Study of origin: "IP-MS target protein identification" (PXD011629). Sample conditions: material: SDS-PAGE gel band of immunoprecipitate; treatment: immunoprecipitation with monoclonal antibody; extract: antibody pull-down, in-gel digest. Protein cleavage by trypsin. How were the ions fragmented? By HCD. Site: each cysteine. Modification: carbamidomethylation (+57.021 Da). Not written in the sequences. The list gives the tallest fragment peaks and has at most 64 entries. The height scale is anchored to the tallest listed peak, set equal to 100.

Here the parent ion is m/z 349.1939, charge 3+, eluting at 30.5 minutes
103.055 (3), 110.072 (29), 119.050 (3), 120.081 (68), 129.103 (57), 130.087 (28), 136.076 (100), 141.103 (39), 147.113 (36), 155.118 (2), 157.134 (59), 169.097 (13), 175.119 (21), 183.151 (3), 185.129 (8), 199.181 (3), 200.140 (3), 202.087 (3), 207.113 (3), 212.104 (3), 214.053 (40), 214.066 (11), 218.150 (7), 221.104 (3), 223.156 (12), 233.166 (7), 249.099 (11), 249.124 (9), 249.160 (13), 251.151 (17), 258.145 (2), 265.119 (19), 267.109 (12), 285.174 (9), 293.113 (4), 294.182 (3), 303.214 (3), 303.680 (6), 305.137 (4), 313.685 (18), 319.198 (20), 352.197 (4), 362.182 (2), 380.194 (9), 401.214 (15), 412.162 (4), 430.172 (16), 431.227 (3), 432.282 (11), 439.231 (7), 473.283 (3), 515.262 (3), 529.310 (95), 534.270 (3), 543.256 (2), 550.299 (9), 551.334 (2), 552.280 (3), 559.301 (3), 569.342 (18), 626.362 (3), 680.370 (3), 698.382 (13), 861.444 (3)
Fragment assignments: 147.11 [y(1) +K], 218.15 [y(2) +A], 319.20 [y(3) +T], 432.28 [y(4) +L], 569.34 [y(5) +H], 285.17 [y(5)^2+], 698.38 [y(6) +E], 861.44 [y(7) +Y], 431.23 [y(7)^2+], 185.13 [b(2) +AL], 129.10 [y(1)-18], 130.09 [y(1)-17], 200.14 [y(2)-18], 551.33 [y(5)-18], 680.37 [y(6)-18], 157.13 [a(2)], 352.20 [internal HLT], 362.18 [internal EHL-18], 380.19 [internal EHL], 412.16 [internal YEH-18], 430.17 [internal YEH], 543.26 [internal LYEH], 110.07 [immonium H], 136.08 [immonium Y]
Call: ALYEHLTAK (confident)
Mods: none
Theoretical neutral mass: 1044.5604 Da
Intensity explained: 47%
Cleavages seen: 7 of 8
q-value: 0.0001
From protein: Leucine-rich PPR motif-containing protein, mitochondrial (LRPPRC, P42704)
Protein positions: 1339-1347
Stretches of unproven order: A1-L2